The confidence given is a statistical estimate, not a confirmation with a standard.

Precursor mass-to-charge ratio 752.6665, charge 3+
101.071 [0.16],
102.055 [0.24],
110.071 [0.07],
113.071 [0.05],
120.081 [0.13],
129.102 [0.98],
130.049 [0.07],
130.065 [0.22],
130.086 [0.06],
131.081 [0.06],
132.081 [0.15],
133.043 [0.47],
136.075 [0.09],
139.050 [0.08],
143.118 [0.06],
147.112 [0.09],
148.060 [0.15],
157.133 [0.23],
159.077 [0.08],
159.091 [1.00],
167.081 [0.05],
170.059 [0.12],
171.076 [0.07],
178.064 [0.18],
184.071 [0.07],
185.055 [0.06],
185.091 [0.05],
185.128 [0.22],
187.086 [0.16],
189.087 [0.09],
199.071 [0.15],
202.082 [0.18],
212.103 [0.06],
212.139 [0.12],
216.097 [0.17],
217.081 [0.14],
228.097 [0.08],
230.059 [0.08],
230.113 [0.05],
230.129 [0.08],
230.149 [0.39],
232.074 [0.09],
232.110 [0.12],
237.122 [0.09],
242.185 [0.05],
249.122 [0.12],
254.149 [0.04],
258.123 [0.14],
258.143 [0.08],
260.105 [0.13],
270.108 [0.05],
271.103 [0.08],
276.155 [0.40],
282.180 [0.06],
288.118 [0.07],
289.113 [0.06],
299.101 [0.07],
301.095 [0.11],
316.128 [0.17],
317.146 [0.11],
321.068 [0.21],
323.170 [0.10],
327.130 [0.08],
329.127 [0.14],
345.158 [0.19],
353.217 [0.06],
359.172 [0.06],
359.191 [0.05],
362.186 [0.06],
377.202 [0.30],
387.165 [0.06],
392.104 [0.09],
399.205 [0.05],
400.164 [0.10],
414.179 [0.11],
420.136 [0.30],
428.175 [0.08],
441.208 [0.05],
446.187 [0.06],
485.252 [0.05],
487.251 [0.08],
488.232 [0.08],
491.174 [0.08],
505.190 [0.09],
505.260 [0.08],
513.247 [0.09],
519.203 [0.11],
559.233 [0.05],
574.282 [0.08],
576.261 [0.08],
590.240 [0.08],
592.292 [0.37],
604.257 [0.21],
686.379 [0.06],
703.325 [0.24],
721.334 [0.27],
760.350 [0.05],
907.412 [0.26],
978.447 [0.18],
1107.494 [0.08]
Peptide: LAC[Carbamidomethyl]C[Carbamidomethyl]VVGTSNSEAWESQTKE (0.99)
Modifications: carbamidomethylation on C3 and carbamidomethylation on C4 | Chemical formula: C92H146N26O36S2 | Calculated monoisotopic mass: 2254.9834 Da | Explained intensity: 49% | Bonds covered: 15 of 19 | Protein: Extracellular superoxide dismutase [Cu-Zn] (Sod3, Q08420) | Organism: Rattus norvegicus
Fragment ions: 101.071 (imm. Q), 102.055 (imm. E), 130.049 (y1-H2O), 133.043 (imm. C(cam)), 148.060 (y1), 157.133 (a2), 159.091 (imm. W), 185.128 (b2), 258.143 (y2-H2O), 270.108 (int. SEA-H2O), 271.103 (int. SNS-H2O), 276.155 (y2), 288.118 (int. SEA), 289.113 (int. SNS), 317.146 (int. SQT), 345.158 (b3), 359.172 (int. C[Carbamidomethyl]VV), 359.191 (y3-H2O), 377.202 (y3), 387.165 (int. EAW), 392.104 (int. AC[Carbamidomethyl]C[Carbamidomethyl]), 420.136 (int. C[Carbamidomethyl]C[Carbamidomethyl]V), 446.187 (int. ESQT), 487.251 (y4-H2O), 488.232 (y4-NH3), 491.174 (int. AC[Carbamidomethyl]C[Carbamidomethyl]V), 505.190 (b4), 505.260 (y4), 519.203 (int. C[Carbamidomethyl]C[Carbamidomethyl]VV), 574.282 (y5-H2O), 576.261 (a5), 592.292 (y5), 604.257 (b5), 703.325 (b6), 721.334 (y6), 760.350 (b7), 907.412 (y7), 978.447 (y8), 1107.494 (y9)

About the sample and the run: Organism of origin: Rattus norvegicus. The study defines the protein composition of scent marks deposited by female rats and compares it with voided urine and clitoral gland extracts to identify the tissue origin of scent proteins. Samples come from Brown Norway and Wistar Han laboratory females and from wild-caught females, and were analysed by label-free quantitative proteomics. Sample conditions: method: nanoLC-MS/MS, data-dependent acquisition, label-free. The protease here was trypsin.